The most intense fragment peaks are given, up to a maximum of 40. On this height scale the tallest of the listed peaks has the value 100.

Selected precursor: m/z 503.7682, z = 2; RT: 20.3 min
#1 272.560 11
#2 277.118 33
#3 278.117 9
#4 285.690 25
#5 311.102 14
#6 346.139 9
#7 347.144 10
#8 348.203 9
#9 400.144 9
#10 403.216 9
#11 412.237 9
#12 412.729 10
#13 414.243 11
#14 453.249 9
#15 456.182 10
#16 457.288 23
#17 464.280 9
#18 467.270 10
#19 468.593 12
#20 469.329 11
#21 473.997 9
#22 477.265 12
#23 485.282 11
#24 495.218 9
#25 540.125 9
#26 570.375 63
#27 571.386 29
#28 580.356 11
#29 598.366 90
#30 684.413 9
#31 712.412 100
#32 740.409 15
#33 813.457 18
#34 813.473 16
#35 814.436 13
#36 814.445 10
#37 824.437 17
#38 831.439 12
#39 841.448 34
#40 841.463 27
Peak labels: 453.249 y8++, 414.243 b4, 485.282 b5 +A, 598.366 b6 +I, 712.412 b7 +N, 841.448 b8 +E, 277.118 y2-H2O, 831.439 y7-NH3, 467.270 b5-H2O, 580.356 b6-H2O, 824.437 b8-NH3, 457.288 a5, 570.375 a6, 684.413 a7, 813.457 a8
Peptide matches:
#1 TGVRAINEF [very high, 99%]
Molecular formula: C44H71N13O14; Theoretical neutral mass: 1005.5243 Da; Share of listed intensity explained: 59%; Order not shown by the fragments: G2-R4

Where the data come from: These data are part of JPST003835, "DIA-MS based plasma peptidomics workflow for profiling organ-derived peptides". organism=Mus musculus. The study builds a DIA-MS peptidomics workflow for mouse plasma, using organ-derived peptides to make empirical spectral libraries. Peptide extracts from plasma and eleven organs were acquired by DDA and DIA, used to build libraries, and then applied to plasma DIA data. Recorded for this sample: material: plasma; extract: endogenous peptide extract. There was no protease digestion in this experiment. Data acquired on timsTOF HT.